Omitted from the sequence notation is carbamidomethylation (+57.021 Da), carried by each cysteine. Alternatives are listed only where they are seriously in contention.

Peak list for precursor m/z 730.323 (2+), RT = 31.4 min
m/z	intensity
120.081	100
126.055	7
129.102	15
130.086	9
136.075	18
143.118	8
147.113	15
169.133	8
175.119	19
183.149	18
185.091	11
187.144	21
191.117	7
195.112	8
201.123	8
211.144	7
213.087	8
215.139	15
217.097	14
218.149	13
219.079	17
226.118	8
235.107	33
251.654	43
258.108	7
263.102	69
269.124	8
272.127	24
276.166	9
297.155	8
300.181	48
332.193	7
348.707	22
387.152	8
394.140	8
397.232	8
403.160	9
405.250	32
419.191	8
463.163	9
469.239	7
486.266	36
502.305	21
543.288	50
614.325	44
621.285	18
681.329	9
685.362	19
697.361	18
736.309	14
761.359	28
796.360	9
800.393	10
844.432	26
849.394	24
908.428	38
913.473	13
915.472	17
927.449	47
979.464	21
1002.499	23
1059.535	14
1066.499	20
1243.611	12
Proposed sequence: FDMSAFM[Oxidation]AGPGNAK
Estimated confidence: confident, 99%
Could also be: none in contention
Molecular formula: C63H94N16O20S2; Cleavages seen: 11 of 13; From protein: Dystroglycan 1 (DAG1, Q14118); Residues: 236-249; Protein's organism: Homo sapiens; Neutral mass: 1458.631 Da; Order not fixed by the main ion series: F1-D2, P10-G11
Peaks accounted for:
120.081: imm F
129.102: y1-H2O
130.086: y1-NH3
147.113: y1
201.123: y2-NH3
218.149: y2
219.079: int(MS)
226.118: int(AGP)
235.107: a2
263.102: b2
269.124: int(PGN)
332.193: y3
394.140: b3
463.163: b4-H2O
469.239: y5-NH3
486.266: y5
543.288: y6
614.325: y7
697.361: y8-CH4SO
761.359: y8
844.432: y9-CH4SO
908.428: y9
915.472: y10-CH4SO
979.464: y10
1002.499: y11-CH4SO
1066.499: y11

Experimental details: Derived from Homo sapiens. The fragmentation method was HCD.